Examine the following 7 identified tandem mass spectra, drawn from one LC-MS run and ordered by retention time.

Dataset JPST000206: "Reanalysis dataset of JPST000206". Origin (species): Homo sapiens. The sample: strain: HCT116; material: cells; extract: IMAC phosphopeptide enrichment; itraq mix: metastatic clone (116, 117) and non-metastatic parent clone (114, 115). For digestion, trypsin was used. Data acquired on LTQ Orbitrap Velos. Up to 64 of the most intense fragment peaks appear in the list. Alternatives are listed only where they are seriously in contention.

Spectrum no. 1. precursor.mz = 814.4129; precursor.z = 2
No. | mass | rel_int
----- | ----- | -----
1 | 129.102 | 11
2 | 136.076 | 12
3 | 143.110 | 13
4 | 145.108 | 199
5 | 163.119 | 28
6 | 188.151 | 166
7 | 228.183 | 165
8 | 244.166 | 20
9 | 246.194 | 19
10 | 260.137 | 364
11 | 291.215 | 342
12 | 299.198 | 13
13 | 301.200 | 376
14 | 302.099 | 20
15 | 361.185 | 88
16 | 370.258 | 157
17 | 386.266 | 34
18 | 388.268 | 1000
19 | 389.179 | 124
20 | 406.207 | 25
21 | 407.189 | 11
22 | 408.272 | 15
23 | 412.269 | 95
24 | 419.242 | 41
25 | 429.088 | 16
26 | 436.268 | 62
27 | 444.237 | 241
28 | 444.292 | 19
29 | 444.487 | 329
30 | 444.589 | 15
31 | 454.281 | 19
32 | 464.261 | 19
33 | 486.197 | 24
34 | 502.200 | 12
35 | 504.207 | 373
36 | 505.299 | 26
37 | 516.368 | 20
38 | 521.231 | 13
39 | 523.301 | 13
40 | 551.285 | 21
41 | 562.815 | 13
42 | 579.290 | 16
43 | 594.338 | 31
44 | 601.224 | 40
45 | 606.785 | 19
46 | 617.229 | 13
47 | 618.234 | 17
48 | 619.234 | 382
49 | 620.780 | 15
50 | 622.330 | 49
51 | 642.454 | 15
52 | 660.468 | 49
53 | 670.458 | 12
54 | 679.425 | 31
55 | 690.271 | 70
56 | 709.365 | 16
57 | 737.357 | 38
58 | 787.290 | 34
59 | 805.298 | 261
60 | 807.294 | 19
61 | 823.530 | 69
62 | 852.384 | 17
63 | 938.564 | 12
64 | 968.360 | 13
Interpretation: [iTRAQ4plex]-DEDDADYK[iTRAQ4plex]PK[iTRAQ4plex]
Confidence: 98%
Other candidates: nothing close
Annotated peaks:
immonium Y 136.076
whole tag 145.108
b1 260.137
y1 291.215
internal-DDA 302.099
a2 361.185
y2-H2O 370.258
y2 388.268
b2 389.179
internal-YK[iTRAQ4plex]-CO 408.272
internal-YK[iTRAQ4plex] 436.268
b3-H2O 486.197
b3 504.207
y6 2+ 505.299
y7 2+ 562.815
b4-H2O 601.224
b4 619.234
b8 2+ 620.780
internal-ADYK[iTRAQ4plex] 622.330
y3-H2O 642.454
y3 660.468
b5 690.271
b6-H2O 787.290
b6 805.298
y4 823.530
y5 938.564
b7 968.360

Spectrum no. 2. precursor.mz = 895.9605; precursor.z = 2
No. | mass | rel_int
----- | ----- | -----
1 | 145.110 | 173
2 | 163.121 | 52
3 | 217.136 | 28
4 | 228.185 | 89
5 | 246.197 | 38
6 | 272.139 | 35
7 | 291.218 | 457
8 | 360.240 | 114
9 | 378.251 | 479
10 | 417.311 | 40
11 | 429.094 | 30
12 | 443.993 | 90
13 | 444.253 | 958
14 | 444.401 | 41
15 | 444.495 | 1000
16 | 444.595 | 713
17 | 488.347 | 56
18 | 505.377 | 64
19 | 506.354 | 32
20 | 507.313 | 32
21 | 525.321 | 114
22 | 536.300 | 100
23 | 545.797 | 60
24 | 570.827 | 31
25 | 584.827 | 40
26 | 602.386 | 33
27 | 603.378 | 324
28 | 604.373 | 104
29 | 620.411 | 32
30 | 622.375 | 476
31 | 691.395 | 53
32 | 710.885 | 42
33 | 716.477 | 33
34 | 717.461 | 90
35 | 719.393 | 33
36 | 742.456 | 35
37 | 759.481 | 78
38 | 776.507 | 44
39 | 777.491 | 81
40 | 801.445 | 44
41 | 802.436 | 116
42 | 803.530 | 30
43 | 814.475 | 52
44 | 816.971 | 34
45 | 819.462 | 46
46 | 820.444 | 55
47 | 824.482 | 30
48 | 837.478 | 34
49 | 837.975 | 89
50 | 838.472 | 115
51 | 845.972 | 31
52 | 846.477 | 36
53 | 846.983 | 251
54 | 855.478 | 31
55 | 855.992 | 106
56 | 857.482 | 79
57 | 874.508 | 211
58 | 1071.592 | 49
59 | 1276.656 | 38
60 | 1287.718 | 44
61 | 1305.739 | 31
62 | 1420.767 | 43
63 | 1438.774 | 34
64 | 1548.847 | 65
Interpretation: [iTRAQ4plex]-K[iTRAQ4plex]ADRDQS[Phospho]PFSK[iTRAQ4plex]
Confidence: 99%
Other candidates: nothing close
Annotated peaks:
whole tag 145.110
internal-DR 272.139
y1 291.218
y2-H2O 360.240
y2 378.251
b1 417.311
b2 488.347
y3-H2O 507.313
y3 525.321
b7-H3PO4 2+ 536.300
y8-H3PO4 2+ 545.797
b8-H3PO4 2+ 584.827
b3 603.378
y4-H2O 604.373
y4 622.375
y5-H3PO4 691.395
b4-NH3 742.456
b4 759.481
y6-H3PO4 819.462
prec-H3PO4 2+ 846.983
b5-NH3 857.482
b5 874.508
b7-H3PO4 1071.592
y10-H3PO4 1276.656

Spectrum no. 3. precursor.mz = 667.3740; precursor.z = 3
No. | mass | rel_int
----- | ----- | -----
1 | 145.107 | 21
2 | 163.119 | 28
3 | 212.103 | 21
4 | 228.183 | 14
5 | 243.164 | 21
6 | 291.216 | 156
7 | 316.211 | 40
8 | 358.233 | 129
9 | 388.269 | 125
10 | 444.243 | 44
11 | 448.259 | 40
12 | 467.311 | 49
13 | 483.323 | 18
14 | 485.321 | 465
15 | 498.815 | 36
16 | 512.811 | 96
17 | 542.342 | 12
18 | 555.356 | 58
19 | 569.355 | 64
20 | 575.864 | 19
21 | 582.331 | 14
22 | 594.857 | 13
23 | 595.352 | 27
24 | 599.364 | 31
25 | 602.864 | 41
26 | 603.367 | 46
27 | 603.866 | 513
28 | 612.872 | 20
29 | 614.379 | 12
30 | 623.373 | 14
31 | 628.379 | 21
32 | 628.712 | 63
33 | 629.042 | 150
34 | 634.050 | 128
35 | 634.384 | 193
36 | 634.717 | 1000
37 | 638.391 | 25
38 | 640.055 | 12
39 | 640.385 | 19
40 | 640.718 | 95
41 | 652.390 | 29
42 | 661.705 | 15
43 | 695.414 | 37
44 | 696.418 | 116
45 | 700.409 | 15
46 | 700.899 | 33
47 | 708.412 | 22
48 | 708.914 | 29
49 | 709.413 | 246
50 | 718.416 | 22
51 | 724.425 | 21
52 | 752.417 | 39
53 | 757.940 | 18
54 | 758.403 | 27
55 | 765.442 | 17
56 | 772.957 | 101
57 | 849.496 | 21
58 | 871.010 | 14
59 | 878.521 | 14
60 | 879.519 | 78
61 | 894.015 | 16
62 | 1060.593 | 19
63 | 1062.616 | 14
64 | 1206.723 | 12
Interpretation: [iTRAQ4plex]-GRPPAEK[iTRAQ4plex]LS[Phospho]PNPPK[iTRAQ4plex]
Confidence: 99%
Other candidates: nothing close
Annotated peaks:
whole tag 145.107
internal-PN 212.103
y3 2+ 243.164
y1 291.216
b2 358.233
y2 388.269
y3-H2O 467.311
y3 485.321
b7 2+ 512.811
b8 2+ 569.355
y8-H3PO4 2+ 575.864
y4 599.364
b9-H3PO4 2+ 603.866
b5 623.373
prec-H3PO4 3+ 634.717
y9-H3PO4 2+ 640.385
b10-H3PO4 2+ 652.390
prec-NH3 3+ 661.705
y5 696.418
b11-H3PO4 2+ 709.413
y11-H3PO4 2+ 724.425
b6 752.417
b12-H3PO4 2+ 757.940
b11 2+ 758.403
y6-H3PO4 765.442
y12-H3PO4 2+ 772.957
y7-H3PO4 878.521
b9-H3PO4 1206.723

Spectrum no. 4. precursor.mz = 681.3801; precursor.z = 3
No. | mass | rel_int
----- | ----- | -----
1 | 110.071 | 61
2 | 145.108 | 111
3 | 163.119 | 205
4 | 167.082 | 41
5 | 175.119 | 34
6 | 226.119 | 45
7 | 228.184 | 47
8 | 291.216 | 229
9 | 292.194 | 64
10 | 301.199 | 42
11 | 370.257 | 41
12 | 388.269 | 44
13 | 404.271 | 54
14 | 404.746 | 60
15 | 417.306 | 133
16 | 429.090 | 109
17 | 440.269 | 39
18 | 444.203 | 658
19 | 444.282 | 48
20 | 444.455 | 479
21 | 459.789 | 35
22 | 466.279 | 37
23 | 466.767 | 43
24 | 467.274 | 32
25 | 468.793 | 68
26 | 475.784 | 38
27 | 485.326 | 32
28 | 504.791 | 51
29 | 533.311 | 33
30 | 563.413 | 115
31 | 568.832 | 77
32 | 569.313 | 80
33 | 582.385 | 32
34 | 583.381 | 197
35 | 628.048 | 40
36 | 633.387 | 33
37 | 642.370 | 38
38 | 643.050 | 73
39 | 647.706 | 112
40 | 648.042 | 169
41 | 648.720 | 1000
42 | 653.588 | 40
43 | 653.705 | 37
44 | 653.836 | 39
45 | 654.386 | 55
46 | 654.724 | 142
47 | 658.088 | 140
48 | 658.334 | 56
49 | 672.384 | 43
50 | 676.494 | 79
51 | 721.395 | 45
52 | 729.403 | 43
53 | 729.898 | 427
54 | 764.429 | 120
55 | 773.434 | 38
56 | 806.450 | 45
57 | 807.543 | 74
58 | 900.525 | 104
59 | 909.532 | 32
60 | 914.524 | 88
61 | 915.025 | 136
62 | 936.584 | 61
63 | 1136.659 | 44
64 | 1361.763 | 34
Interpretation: [iTRAQ4plex]-K[iTRAQ4plex]PS[Phospho]PQAEEMLK[iTRAQ4plex]K[iTRAQ4plex]
Confidence: 95%
Other candidates: nothing close
Annotated peaks:
whole tag 145.108
y1 291.216
b3-H3PO4 2+ 292.194
y4 2+ 404.271
b5-H3PO4 2+ 404.746
b1 417.306
b6-H3PO4 2+ 440.269
y5-H2O 2+ 459.789
y5 2+ 468.793
b7-H3PO4 2+ 504.791
y6 2+ 533.311
y2 563.413
y7 2+ 568.832
b8-H3PO4 2+ 569.313
b3-H3PO4 583.381
prec-H3PO4 3+ 648.720
y9-H2O 2+ 672.384
y3 676.494
y11-H3PO4 2+ 764.429
y4 807.543
y5 936.584
y7 1136.659
y9 1361.763

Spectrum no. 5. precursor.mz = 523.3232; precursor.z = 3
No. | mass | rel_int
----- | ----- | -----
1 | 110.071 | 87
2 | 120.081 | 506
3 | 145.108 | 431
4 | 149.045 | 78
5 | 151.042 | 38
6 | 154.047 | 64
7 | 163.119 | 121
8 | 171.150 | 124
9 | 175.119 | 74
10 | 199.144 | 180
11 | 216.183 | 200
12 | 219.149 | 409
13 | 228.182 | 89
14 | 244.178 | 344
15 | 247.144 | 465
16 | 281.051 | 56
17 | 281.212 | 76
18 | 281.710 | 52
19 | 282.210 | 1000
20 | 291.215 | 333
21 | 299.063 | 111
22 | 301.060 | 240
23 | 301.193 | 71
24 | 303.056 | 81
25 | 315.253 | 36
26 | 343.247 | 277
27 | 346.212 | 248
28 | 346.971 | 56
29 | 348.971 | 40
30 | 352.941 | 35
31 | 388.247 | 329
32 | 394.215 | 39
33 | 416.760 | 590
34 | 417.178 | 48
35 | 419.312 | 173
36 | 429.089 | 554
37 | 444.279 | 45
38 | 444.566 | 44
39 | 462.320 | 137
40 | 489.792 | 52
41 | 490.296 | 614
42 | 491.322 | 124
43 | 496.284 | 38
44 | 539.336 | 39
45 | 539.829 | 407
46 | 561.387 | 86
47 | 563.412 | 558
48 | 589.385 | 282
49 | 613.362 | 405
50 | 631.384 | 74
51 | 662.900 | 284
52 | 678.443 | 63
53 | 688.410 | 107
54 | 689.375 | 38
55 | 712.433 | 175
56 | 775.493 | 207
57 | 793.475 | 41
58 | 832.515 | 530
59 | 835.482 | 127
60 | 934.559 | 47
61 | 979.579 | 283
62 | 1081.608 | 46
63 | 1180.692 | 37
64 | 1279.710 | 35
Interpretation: [iTRAQ4plex]-VVFVFGPDK[iTRAQ4plex]K[iTRAQ4plex]
Confidence: 98%
Other candidates: nothing close
Annotated peaks:
immonium F 120.081
whole tag 145.108
a1 216.183
internal-VF-CO 219.149
b1 244.178
internal-VF 247.144
y2 2+ 282.210
y1 291.215
a2 315.253
b2 343.247
internal-VFV 346.212
y4 2+ 388.247
internal-FVF 394.215
y5 2+ 416.760
internal-FGPD 417.178
a3 462.320
y7 2+ 539.829
a4 561.387
y2 563.412
b4 589.385
y8 2+ 613.362
y9 2+ 662.900
y3 678.443
y4 775.493
b6 793.475
y5 832.515
y6 979.579

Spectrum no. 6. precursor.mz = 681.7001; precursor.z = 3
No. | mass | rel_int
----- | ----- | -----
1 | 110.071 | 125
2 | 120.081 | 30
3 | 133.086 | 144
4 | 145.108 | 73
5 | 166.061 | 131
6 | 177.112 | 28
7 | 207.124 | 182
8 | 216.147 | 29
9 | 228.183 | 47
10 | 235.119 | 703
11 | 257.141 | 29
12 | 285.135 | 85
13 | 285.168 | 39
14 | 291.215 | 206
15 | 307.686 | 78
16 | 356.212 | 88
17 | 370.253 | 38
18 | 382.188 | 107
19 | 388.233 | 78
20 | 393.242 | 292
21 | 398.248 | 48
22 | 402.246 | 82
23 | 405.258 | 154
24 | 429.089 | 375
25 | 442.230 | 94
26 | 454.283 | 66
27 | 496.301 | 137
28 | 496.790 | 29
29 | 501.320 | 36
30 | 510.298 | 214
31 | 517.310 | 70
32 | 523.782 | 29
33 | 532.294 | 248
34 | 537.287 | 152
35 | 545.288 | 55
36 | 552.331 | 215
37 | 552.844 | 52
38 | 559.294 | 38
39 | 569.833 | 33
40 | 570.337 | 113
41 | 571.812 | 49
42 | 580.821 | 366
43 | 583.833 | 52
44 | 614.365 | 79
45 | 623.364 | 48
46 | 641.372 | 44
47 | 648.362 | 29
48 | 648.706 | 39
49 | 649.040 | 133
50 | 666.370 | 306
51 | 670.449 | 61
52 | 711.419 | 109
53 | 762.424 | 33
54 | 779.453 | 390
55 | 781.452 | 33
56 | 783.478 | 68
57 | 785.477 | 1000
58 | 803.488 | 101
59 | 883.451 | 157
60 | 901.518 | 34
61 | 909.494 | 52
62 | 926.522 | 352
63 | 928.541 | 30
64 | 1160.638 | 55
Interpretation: [iTRAQ4plex]-AS[Phospho]IK[iTRAQ4plex]DPHFLNFNK[iTRAQ4plex]
Confidence: 99%
Other candidates: nothing close
Annotated peaks:
immonium H 110.071
immonium F 120.081
whole tag 145.108
internal-PH-CO 207.124
b1 216.147
internal-PH 235.119
internal-HF-CO 257.141
internal-HF 285.135
b2-H3PO4 285.168
y1 291.215
internal-PHF 382.188
y2-NH3 388.233
b5-H3PO4 2+ 393.242
b3-H3PO4 398.248
y2 405.258
b5 2+ 442.230
internal-IK[iTRAQ4plex]D 501.320
b7-H3PO4 2+ 510.298
y7-NH3 2+ 523.782
y7 2+ 532.294
y3 552.331
y8 2+ 580.821
b8-H3PO4 2+ 583.833
y4-H2O 648.362
prec-H3PO4 3+ 649.040
y4 666.370
b4-H3PO4 670.449
y5-NH3 762.424
y5 779.453
b5-H3PO4 785.477
b5 883.451
y6-NH3 909.494
y6 926.522
y8 1160.638

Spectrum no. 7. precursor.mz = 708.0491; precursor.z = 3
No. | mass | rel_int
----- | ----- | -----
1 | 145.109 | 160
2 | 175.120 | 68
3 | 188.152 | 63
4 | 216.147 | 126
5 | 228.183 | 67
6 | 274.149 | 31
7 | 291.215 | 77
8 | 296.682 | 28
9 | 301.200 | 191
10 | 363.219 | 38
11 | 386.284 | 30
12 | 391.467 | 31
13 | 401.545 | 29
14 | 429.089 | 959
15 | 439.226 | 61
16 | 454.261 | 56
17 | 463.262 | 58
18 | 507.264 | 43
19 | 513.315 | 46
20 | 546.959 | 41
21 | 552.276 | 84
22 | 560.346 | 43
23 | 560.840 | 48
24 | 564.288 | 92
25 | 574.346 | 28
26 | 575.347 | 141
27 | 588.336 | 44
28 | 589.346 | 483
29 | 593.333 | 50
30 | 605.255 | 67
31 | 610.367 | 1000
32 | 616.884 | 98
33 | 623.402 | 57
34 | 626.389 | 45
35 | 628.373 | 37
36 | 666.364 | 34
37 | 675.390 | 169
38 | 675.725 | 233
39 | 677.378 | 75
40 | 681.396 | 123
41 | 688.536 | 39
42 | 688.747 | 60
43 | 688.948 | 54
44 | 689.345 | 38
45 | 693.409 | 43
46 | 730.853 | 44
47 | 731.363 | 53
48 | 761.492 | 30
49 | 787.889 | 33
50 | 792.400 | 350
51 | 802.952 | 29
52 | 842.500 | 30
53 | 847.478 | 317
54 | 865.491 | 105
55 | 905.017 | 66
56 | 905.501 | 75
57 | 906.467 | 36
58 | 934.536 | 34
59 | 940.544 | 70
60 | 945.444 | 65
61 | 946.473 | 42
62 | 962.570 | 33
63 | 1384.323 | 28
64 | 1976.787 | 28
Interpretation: [iTRAQ4plex]-AFGSGIDIK[iTRAQ4plex]PGT[Phospho]PPIAGR
Confidence: 99%
Other candidates: nothing close
Annotated peaks:
whole tag 145.109
y1 175.120
a1 188.152
b1 216.147
b2 363.219
internal-IK[iTRAQ4plex] 386.284
b4 507.264
y5 513.315
y10-H3PO4 2+ 560.346
y10-H3PO4 2+ isotope 560.840
b5 564.288
b9 2+ 589.346
y6-NH3 593.333
y6 610.367
y11-H3PO4 2+ 616.884
b11 2+ 666.364
prec-H3PO4 3+ 675.390
prec-H3PO4 3+ isotope 675.725
b6 677.378
y7-H3PO4 693.409
b7 792.400
y15-H3PO4 2+ 802.952
y9-H3PO4 847.478
y17-H3PO4 2+ 905.017
b8 905.501
y9 945.444